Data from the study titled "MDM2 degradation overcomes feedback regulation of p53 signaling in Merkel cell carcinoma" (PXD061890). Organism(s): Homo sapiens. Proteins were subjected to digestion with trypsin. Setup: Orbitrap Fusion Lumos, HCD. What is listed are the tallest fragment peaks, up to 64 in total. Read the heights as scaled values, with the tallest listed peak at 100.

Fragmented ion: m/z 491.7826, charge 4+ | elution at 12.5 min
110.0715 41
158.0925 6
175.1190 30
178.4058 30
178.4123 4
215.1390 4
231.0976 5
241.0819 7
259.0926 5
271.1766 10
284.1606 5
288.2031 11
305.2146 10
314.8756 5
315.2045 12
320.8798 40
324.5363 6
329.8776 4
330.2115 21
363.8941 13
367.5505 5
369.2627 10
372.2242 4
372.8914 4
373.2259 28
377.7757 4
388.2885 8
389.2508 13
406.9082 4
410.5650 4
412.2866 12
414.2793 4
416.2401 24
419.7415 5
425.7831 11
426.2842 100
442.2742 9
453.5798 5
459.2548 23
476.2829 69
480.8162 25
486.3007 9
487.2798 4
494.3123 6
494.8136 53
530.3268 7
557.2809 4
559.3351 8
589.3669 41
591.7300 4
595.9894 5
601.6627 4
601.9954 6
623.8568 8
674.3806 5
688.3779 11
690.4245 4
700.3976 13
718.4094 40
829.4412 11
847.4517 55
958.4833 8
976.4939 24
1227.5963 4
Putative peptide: [TMTpro]-K[TMTpro]NHEEEISTLR 0.99
PTMs: a TMTpro tag on the N-terminus and a TMTpro tag on K1 | Formula: C72[13C]14H144N20[15N]4O27 | Theoretical neutral mass: 1963.0984 Da | Precursor error: +1.5 ppm | Matched intensity: 73% | Cleavages seen: 10 of 10 | Protein's organism: Homo sapiens | Residues whose order the peaks leave open: none
What each peak is:
426.28  b2^2+
476.28  y4
847.45  y7
494.81  b3^2+
110.07  immonium H
589.37  y5
718.41  y6
175.12  y1
373.23  b4^3+
416.24  b5^3+
976.49  y8
459.25  b6^3+
330.21  b3^3+
389.25  y3
700.40  y6-H2O
688.38  b6^2+
829.44  y7-H2O
288.20  y2
305.21  tag ion
271.18  y2-NH3
369.26  b1^2+
486.30  b3-NH3^2+
559.34  b4^2+
623.86  b5^2+
958.48  y8-H2O
241.08  internal EE-H2O
158.09  y1-NH3
259.09  internal EE
231.10  internal EE-CO
487.28  prec-H2O^4+
372.22  y3-NH3
557.28  y9^2+
215.14  internal TL
1227.60  y10